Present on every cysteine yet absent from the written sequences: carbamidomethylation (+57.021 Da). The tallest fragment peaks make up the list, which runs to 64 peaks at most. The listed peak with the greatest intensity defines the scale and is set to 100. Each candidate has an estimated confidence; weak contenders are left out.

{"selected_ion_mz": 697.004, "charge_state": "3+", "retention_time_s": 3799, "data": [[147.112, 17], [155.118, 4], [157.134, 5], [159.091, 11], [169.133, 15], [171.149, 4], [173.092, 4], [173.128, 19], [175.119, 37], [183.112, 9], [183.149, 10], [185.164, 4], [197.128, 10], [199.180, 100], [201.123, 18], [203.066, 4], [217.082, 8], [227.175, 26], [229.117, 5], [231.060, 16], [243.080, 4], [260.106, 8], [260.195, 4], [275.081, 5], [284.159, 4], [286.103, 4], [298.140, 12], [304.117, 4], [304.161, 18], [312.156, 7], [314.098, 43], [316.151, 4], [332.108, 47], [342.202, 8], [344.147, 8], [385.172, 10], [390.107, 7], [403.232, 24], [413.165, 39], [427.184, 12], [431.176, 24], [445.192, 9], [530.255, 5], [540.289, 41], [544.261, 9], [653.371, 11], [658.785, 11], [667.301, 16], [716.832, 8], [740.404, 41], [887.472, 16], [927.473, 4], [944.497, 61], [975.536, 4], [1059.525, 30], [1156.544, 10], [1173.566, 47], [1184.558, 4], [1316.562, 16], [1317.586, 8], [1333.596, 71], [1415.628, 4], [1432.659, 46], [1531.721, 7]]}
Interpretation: IIDDTVVCNDGFSLHVER (confidence 99%)
PTMs: only the fixed ones
Formula: C89H141N25O31S
Labelled peaks:
175.119: y1
304.161: y2
403.232: y3
540.289: y4
653.371: y5
740.404: y6
887.472: y7
944.497: y8
1059.525: y9
1173.566: y10
1333.596: y11
667.301: y11^2
1432.659: y12
716.832: y12^2
1531.721: y13
227.175: b2
342.202: b3
927.473: y8-17
1156.544: y10-17
1316.562: y11-17
658.785: y11-17^2
1415.628: y12-17
199.180: a2
173.128: int(TV-28)
183.112: int(TV-18)
201.123: int(TV)
203.066: int(DD-28)
217.082: int(DT)
229.117: int(ID)
231.060: int(DD)
260.106: int(VC)
275.081: int(CN)
298.140: int(DTV-18)
314.098: int(DDT-18)
316.151: int(DTV)
332.108: int(DDT)
344.147: int(IDD)
390.107: int(CND)
431.176: int(DDTV)
445.192: int(IDDT)

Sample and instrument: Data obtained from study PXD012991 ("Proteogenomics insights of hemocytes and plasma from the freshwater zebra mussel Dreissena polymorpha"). The sample was taken from Dreissena polymorpha. Proteins were subjected to digestion with trypsin. The instrument was Q Exactive.